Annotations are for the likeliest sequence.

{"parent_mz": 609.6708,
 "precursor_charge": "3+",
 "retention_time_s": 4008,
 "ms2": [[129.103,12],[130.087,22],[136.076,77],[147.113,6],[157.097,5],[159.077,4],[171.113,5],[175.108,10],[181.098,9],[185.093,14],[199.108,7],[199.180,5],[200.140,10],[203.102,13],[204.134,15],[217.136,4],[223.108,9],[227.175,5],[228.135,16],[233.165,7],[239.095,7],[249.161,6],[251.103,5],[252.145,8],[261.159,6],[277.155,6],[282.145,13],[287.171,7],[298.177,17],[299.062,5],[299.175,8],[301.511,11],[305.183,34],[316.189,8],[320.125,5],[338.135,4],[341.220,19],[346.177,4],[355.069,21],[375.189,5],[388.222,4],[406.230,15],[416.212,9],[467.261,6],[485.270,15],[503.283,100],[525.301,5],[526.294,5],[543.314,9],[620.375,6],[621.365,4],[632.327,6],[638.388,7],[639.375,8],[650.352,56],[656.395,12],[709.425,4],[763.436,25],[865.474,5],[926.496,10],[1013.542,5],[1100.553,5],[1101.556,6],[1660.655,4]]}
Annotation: y(1) +K at 147.113, y(2) +G at 204.134, y(3) +T at 305.183, y(4) +T at 406.230, y(5) +P at 503.283, y(5)++ at 252.145, y(6) +F at 650.352, y(7) +L at 763.436, y(8) +Y at 926.496, y(9) +S at 1013.542, y(10) +S at 1100.553, b(2) +TT at 203.102, b(3) +L at 316.189, b(5) +LN at 543.314, b(6) +L at 656.395, y(1)-H2O at 129.103, y(1)-NH3 at 130.087, y(3)-H2O at 287.171, y(4)-H2O at 388.222, y(5)-H2O at 485.270, b(2)-H2O at 185.093, b(3)-H2O at 298.177, b(5)-H2O at 525.301, b(6)-H2O at 638.388, b(6)-NH3 at 639.375, b(7)-H2O at 709.425, a(2) at 175.108, int(AS) at 159.077, int(PT-CO) at 171.113, int(PT-H2O) at 181.098, int(PT) at 199.108, int(LL-CO) at 199.180, int(LN-CO) at 200.140, int(SY-CO) at 223.108, int(LL) at 227.175, int(LN) at 228.135, int(LF-CO) at 233.165, int(YL-CO) at 249.161, int(SY) at 251.103, int(LF) at 261.159, int(YL) at 277.155, int(SSY-H2O) at 320.125, int(SSY) at 338.135, int(LLN) at 341.220, int(FPT) at 346.177, Imm-Y at 136.076, y(10) iso1 at 1101.556
Candidates, best first:
  TTLLNLASSYLFPTTGK (prob. 99%)
Modifications: none; Calculated mass: 1825.9826 Da; Explained intensity: 84%; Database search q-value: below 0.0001; Source protein: ABC transporter ATP-binding protein (OGH68_07805, A0ABY6I341); Position in protein: 44-60; Taxon: Streptomyces peucetius

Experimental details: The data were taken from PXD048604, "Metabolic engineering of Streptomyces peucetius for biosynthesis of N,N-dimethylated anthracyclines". Derived from Streptomyces peucetius subsp. caesius. The digesting enzyme was trypsin. Tandem mass spectra were obtained on Q Exactive HF by means of HCD fragmentation.